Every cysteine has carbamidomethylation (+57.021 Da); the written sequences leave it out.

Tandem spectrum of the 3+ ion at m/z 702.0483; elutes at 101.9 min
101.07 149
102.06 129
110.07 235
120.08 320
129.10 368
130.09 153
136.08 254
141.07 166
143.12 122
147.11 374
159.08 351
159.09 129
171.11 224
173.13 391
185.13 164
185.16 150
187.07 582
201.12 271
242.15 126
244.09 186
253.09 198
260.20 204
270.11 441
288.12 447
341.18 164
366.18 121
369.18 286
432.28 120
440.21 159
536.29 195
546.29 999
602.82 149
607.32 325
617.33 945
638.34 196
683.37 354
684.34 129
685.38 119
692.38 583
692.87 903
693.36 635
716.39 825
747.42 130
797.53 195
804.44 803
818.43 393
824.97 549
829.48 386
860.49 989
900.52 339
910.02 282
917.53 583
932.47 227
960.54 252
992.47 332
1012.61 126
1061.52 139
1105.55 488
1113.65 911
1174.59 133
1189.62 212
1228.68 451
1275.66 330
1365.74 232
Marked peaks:
mz,ion
147.11,y1 +K
546.29,y6
617.33,y7 +A
716.39,y8 +V
829.48,y9 +L
900.52,y10 +A
244.09,b3 +GAD
992.47,b10
1105.55,b11 +I
602.82,b12^2 +V
1275.66,b13 +A
638.34,b13^2
129.10,y1-18
130.09,y1-17
101.07,a2
102.06,imm. E
120.08,imm. F
Match: GADFSISKGEIVALVAPSGTGK
Estimated probability: 90%
Mods: none
Mass error: +0.9 ppm
Share of listed intensity explained: 31%
Bond coverage: 9 of 21
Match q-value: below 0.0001
Measured neutral mass: 2103.123 Da
Residues the ladder does not order: G1-D3, F4-E10, P17-G21
Likely co-fragmented peptide: GETVAGIIHDPVLGDTVTAIK (3+, m/z 702.72): b2 187.07, y2 260.20, b3 288.12, y4 432.28, y7 747.42, y8 804.44, y9 917.53, y11 1113.65, b12 1189.62, y12 1228.68, y13 1365.74

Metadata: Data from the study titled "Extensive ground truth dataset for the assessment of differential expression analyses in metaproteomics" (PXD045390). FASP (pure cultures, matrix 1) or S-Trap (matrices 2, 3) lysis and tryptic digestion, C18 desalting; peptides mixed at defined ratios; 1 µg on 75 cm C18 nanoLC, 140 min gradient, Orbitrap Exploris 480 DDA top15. Proteins were cut into peptides with trypsin. These are HCD spectra acquired on Orbitrap Exploris 480.